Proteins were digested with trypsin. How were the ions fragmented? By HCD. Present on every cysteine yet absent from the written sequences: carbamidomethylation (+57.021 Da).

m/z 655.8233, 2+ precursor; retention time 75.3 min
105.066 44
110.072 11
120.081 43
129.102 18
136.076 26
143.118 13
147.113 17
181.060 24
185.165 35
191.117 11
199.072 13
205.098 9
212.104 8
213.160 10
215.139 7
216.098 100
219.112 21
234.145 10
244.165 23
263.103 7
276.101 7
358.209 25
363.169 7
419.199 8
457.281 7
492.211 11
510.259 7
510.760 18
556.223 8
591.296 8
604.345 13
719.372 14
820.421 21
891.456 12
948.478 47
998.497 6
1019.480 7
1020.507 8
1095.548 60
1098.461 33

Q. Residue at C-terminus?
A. Lysine (K).

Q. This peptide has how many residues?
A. It contains 12 residues.

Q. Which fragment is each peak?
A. y1 147.113; y2 244.165; y3 358.209; y4 457.281; y5 604.345; y6 719.372; y7 820.421; y8 891.456; y9 948.478; y10 1095.548; b2 216.098; b3 363.169; y1-H2O 129.102; b2-NH3 199.072; internal FG 205.098; internal NP 212.104; internal DF 263.103; imm F 120.081

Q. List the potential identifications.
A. SQFGATDFVNPK, firm

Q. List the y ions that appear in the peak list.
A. y1, y2, y3, y4, y5, y6, y7, y8, y9 and y10.

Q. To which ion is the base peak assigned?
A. m/z 216.098 represents b2, namely the first 2 residues (SQ), charge 1+.

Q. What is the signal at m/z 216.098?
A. m/z 216.098 is due to b2, that is, the first 2 residues (SQ), charge 1+.